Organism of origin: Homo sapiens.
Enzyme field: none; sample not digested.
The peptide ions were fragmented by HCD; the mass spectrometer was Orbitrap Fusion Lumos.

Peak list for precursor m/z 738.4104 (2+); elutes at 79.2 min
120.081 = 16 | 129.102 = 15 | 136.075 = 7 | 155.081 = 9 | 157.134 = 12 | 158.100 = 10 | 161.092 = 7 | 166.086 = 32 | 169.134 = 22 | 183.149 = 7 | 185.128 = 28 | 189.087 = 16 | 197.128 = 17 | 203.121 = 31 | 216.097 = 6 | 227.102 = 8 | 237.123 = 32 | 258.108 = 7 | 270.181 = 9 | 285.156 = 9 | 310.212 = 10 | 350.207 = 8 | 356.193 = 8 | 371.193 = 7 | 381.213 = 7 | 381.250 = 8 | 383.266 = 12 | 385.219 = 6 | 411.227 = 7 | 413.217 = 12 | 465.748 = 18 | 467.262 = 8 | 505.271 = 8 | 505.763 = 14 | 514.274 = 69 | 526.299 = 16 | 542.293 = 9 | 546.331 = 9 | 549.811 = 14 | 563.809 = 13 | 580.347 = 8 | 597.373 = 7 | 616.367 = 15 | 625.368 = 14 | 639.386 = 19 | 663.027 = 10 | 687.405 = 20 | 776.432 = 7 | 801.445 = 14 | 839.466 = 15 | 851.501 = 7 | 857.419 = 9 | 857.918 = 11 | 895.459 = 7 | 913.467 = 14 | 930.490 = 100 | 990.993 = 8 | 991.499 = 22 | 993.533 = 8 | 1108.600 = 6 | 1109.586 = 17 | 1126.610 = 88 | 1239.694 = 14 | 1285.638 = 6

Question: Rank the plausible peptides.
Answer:
1) TSSLKVANEPVLAF (99%)

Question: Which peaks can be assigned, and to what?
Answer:
| m/z | ion |
|---|---|
| 166.086 | y1 |
| 237.123 | y2 |
| 350.207 | y3 |
| 546.331 | y5 |
| 189.087 | b2 |
| 616.367 | b6 |
| 687.405 | b7 |
| 801.445 | b8 |
| 930.490 | b9 |
| 465.748 | b9(2+) |
| 514.274 | b10(2+) |
| 1126.610 | b11 |
| 563.809 | b11(2+) |
| 1239.694 | b12 |
| 258.108 | b3-H2O |
| 371.193 | b4-H2O |
| 913.467 | b9-NH3 |
| 505.271 | b10-H2O(2+) |
| 505.763 | b10-NH3(2+) |
| 1108.600 | b11-H2O |
| 1109.586 | b11-NH3 |
| 161.092 | a2 |
| 157.134 | LA-CO internal |
| 169.134 | PV-CO internal |
| 185.128 | LA internal |
| 197.128 | PV internal |
| 227.102 | EP internal |
| 285.156 | VAN internal |
| 310.212 | PVL internal |
| 381.250 | PVLA internal |
| 120.081 | imm(F) |

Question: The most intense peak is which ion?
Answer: The annotation at m/z 930.490 is b9, which stands for the first 9 residues (TSSLKVANE), charge 1+.